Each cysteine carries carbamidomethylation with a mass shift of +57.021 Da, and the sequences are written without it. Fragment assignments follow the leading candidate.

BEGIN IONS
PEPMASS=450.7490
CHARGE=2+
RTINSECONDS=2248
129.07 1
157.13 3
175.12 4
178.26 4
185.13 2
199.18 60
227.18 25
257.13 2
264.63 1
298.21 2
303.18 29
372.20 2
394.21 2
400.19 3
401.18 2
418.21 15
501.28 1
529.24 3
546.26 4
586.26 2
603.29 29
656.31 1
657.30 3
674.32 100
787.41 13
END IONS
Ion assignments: y(1) +R at 175.12, y(3) +EN at 418.21, y(4) +Q at 546.26, y(5) +Q at 674.32, y(6) +L at 787.41, y(6)^2 at 394.21, b(2) +LL at 227.18, y(3)-H2O at 400.19, y(3)-NH3 at 401.18, y(4)-NH3 at 529.24, y(4)-H2O^2 at 264.63, y(5)-H2O at 656.31, y(5)-NH3 at 657.30, a(2) at 199.18, int QQ at 257.13
Proposed peptides:
#1 LLQQENR	near certain
PTMs: none
Chemical formula: C37H65N13O13
Mass error: +1.1 ppm
Explained intensity: 76%
Bonds covered: 5 of 6
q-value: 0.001
Organism: Rhizobium etli
Order not shown by the fragments: E5-N6

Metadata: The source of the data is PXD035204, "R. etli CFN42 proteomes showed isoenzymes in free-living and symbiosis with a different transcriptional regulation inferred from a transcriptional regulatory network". Source species: Rhizobium etli CFN 42. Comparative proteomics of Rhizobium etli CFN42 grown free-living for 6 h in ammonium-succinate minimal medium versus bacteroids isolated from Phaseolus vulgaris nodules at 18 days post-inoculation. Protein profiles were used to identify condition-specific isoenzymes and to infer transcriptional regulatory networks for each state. The sample: strain: CFN42; material: free-living cells; setting: free-living culture; time: 6 h growth; medium: minimal medium with ammonium chloride and succinate. Protein cleavage by trypsin. Fragment spectra were generated by HCD and measured on LTQ.